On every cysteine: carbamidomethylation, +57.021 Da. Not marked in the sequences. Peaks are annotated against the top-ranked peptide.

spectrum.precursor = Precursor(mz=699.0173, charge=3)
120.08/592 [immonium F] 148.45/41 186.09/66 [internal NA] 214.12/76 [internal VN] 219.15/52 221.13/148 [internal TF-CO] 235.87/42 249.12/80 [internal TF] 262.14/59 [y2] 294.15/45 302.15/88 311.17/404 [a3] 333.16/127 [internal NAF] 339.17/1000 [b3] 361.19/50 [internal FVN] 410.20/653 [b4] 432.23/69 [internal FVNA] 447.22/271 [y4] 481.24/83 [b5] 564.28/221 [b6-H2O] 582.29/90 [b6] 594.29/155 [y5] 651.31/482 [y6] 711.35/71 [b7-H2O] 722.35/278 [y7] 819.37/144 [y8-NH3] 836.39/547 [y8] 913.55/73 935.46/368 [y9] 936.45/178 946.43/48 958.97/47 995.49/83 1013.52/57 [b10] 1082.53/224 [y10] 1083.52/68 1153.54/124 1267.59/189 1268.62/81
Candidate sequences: {"(-17.03)-QNLAATFVNAFVNAGFGQDK": 0.99}
Elemental formula: C95H139N25O29
Calculated monoisotopic mass: 2094.0171 Da
Error: +6.2 ppm
Explained intensity: 84%
Bonds covered: 12 of 19
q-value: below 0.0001
Measured neutral mass: 2094.030 Da

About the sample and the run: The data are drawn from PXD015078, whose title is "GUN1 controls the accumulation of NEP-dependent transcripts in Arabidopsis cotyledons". Organism: Arabidopsis thaliana. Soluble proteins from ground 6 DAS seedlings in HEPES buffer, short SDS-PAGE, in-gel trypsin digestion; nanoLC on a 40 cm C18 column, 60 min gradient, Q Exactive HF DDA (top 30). The sample: strain: Col-0; genotype: wild type; material: seedlings (cotyledons); treatment: lincomycin; time: 6 days after sowing; extract: soluble protein fraction. The digest was prepared with trypsin.